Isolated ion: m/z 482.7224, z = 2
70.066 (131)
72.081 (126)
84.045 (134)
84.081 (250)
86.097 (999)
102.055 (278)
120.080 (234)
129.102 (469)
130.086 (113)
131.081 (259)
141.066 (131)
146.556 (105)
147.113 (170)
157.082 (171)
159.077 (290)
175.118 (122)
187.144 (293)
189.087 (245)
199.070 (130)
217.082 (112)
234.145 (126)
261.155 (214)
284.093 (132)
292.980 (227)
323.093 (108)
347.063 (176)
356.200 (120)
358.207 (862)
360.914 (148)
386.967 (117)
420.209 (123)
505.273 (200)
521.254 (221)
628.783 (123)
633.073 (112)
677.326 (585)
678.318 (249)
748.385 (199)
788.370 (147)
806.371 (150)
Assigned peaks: y1 at 147.113 | y3 at 261.155 | y4 at 358.207 | y5 at 505.273 | y7 at 677.326 | y8 at 806.371 | b2 at 159.077 | y1-H2O at 129.102 | y1-NH3 at 130.086 | y8-H2O at 788.370 | b2-H2O at 141.066 | a2 at 131.081 | imm. P at 70.066 | imm. E-H2O at 84.045 | imm. K-NH3 at 84.081 | imm. E at 102.055 | imm. F at 120.080
Peptide call: ASEGDFPGGK [99%]
Modified residues: none | Calculated monoisotopic mass: 963.4298 Da | Precursor mass error: +0.5 ppm | Share of listed intensity explained: 51% | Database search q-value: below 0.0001 | From protein: Lipoprotein (BATR1942_13620, A0ABN3ZDF2) | Species: Bacillus atrophaeus | Order not shown by the fragments: A1-S2, G4-D5

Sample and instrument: This sample is of Bacillus atrophaeus ATCC 9372 origin. Recorded for this sample: strain: ATCC 9372; material: spores; extract: SDS-PAGE single band, trypsin digest. Cleavage enzyme: trypsin. Instrument of acquisition: Q Exactive HF.